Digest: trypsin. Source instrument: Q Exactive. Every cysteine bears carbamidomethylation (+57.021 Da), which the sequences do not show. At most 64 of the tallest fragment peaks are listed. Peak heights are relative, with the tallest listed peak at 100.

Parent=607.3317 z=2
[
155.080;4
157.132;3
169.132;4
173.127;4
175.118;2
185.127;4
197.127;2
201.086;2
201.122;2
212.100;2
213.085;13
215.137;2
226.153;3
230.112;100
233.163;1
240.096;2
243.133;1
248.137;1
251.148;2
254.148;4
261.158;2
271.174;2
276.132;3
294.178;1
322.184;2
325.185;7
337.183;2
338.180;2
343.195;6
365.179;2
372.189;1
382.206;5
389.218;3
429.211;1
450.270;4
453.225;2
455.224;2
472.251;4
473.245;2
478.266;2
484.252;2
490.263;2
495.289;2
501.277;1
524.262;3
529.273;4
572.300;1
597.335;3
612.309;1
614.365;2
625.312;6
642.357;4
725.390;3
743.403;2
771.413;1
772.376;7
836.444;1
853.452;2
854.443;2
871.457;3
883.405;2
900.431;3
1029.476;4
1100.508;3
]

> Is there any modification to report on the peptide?
No modification to report.

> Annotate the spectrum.
  230.11 y2
  343.20 y3
  572.30 y5
  155.08 b2
  254.15 b3
  382.21 b4
  529.27 b5
  642.36 b6
  743.40 b7
  871.46 b8
  212.10 y2-H2O
  213.09 y2-NH3
  325.19 y3-H2O
  365.18 b4-NH3
  725.39 b7-H2O
  853.45 b8-H2O
  226.15 a3
  501.28 a5
  614.37 a6
  169.13 internal PV-CO
  197.13 internal PV
  215.14 internal IT
  233.16 internal FI-CO
  248.14 internal QF-CO
  261.16 internal FI
  276.13 internal QF
  389.22 internal QFI
  472.25 internal PVQF
  490.26 internal QFIT

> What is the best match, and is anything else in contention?
GPVQFITQIPN
Confidence: almost certain, 99%

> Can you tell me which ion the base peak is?
The peak at m/z 230.112 belongs to y2, i.e. the last 2 residues (PN), charge 1+.